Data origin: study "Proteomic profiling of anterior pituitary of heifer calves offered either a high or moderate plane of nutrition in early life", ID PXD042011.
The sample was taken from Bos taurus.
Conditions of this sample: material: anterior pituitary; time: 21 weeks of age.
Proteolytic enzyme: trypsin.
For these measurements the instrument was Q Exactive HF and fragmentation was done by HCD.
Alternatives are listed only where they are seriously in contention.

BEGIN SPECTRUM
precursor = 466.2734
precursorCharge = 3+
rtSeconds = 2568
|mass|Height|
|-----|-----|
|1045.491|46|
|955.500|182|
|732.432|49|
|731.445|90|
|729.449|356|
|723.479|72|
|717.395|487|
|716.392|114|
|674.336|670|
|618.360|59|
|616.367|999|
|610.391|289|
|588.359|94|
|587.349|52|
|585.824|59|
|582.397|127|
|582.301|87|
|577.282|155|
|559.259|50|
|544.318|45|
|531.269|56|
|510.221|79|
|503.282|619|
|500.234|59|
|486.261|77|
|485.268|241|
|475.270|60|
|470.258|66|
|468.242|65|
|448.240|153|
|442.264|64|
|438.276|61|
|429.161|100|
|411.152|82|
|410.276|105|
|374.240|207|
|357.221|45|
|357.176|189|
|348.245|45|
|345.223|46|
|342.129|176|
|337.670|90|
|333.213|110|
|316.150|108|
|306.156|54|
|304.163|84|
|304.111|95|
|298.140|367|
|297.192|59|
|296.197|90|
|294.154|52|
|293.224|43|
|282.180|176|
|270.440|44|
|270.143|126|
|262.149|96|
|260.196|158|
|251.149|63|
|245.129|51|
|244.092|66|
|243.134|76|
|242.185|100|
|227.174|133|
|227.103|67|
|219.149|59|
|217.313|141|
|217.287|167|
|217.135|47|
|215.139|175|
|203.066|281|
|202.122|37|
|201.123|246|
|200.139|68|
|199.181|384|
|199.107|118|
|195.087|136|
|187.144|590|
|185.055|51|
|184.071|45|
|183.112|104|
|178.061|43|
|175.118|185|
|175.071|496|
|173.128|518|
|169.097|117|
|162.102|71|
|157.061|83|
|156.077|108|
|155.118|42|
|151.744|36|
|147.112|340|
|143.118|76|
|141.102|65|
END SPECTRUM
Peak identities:
mz,ion
147.112,y(1)
173.128,a(2)
183.112,b(2)-H2O
201.123,b(2)
282.180,internal PAL
296.197,b(3)-H2O
297.192,internal KPA
333.213,y(3)
337.670,y(6)++
342.129,internal PED
410.276,internal LKPA
429.161,internal PEDS
448.240,y(4)
577.282,y(5)
582.397,a(6)
610.391,b(6)
674.336,y(6)
723.479,b(7)
955.500,y(9)
Match: LSLKPALPEDSVK (99%)
Mass error: +0.7 ppm
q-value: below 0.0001
Neutral mass: 1395.798 Da
Order not shown by the fragments: L1-S2, L3-K4, P5-A6, S11-V12